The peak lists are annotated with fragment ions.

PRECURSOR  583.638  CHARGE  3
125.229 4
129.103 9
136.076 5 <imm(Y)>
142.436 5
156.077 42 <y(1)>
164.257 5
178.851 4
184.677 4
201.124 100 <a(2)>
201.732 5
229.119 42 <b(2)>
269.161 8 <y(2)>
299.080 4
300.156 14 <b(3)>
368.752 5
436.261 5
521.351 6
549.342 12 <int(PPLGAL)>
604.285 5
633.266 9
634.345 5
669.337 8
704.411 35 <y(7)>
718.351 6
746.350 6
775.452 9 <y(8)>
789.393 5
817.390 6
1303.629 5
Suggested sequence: DLALSSSYHAPPLGALH
Confidence: 90%
Modifications: none
Theoretical neutral mass: 1747.8893 Da
Protein: Fibrosin-1-like protein isoform X1 (LOC113498910, A0A7E5W377)
Location: 1166-1182
Protein's organism: Trichoplusia ni
Observed mass: 1747.892 Da
Order not shown by the fragments: D1-L2, L4-H9, P11-A15

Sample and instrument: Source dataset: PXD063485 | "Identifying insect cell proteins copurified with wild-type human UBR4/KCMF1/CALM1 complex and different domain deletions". The sample under study is from Trichoplusia ni. Sample details: strain: High Five cells; material: purified recombinant human UBR4/KCMF1/CALM1 complex with copurified insect proteins; extract: HisTrap affinity and size-exclusion purification. Digestion: Asp-N. Precursors were fragmented using HCD; instrument: Orbitrap Exploris 480.